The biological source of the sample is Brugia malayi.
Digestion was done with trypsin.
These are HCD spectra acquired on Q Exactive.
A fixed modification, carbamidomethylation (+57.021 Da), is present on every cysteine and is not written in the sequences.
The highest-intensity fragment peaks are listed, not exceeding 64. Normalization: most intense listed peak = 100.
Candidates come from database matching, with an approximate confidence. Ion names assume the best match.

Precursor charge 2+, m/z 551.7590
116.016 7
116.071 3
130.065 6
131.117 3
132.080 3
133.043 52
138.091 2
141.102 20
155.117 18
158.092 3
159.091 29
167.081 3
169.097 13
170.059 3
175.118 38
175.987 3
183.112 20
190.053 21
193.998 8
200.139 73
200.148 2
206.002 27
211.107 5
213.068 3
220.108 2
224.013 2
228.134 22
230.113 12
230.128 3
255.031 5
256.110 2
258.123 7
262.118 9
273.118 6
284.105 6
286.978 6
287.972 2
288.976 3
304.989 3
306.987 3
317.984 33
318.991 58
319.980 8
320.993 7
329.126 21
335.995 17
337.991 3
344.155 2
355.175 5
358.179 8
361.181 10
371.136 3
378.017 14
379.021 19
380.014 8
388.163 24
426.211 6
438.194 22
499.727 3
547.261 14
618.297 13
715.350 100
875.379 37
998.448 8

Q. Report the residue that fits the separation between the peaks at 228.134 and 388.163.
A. Between the peaks lies a gap of 160.029, matching cysteine (C) with carbamidomethylation, for which the residue mass is 160.031.

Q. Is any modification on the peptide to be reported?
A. Modifications to report: none.

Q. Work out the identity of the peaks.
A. 133.043 Imm-C(cam) | 141.102 internal-PA-CO | 158.092 y1-NH3+ | 159.091 Imm-W | 169.097 internal-PA | 175.118 y1+ | 200.139 a2+ | 211.107 b2-NH3+ | 228.134 b2+ | 230.128 internal-AW-CO | 258.123 internal-AW | 273.118 y2-NH3+ | 329.126 internal-CPA | 344.155 y3-NH3+ | 355.175 internal-PAW | 358.179 y6++ | 361.181 y3+ | 371.136 b3-NH3+ | 388.163 b3+ | 426.211 internal-PAWA | 438.194 y7++ | 547.261 y4+ | 618.297 y5+ | 715.350 y6+ | 875.379 y7+

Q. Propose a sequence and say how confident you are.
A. NLCPAWADR - 99%

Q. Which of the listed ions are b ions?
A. b2 and b3.

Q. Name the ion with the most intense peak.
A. Ion y6+ is the peak at m/z 715.350: the last 6 residues (PAWADR), charge 1+.

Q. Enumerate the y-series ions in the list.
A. y1, y3, y4, y5, y6 and y7.